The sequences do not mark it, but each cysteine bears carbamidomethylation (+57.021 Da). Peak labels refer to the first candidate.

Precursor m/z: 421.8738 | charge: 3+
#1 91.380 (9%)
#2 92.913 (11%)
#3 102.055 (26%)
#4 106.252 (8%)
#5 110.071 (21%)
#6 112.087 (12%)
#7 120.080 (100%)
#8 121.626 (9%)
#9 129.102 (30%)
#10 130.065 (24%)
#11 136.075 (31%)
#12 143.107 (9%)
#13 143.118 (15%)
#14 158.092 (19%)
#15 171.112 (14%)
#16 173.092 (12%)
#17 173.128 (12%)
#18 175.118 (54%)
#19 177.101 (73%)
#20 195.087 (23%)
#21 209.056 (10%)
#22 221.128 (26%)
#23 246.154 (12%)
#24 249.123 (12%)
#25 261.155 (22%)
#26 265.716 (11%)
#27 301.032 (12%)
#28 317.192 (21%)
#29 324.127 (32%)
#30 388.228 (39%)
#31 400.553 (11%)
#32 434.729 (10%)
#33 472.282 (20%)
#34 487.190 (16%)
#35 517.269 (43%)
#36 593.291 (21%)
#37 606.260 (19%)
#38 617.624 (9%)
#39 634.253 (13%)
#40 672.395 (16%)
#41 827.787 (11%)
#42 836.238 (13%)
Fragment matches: immonium F = 120.080 | y1 = 175.118 | y5 = 517.269 | y4 = 388.228 | b3 = 324.127 | immonium Y = 136.075 | immonium E = 102.055 | b2 = 195.087 | y3 = 317.192 | immonium H = 110.071 | a5 = 606.260 | y1-NH3 = 158.092 | b4 = 487.190 | b5 = 634.253 | y2 = 246.154 | immonium R-NH3 = 112.087
Assignment: GHEYFIEAAAR - 99%
Modified residues: none
Molecular formula: C57H82N16O17
Calculated mass: 1262.6044 Da
Mass error: -3.8 ppm
Organism: Nitrospira moscoviensis
Precursor neutral mass: 1262.600 Da
Order taken from the database: G1-H2

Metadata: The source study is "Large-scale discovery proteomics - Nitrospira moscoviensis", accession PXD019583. Source species: Nitrospira moscoviensis. Sample conditions: run type: fraction series; strain: M-1; genome: NZ_CP011801.1; material: cells; medium: NOB mineral salts medium with nitrite; setting: membrane bioreactor, steady state; extract: soluble protein fraction, high pH reversed-phase fractionated; fraction: high pH fraction 8. The proteins underwent trypsin digestion. Spectra were acquired on Q Exactive.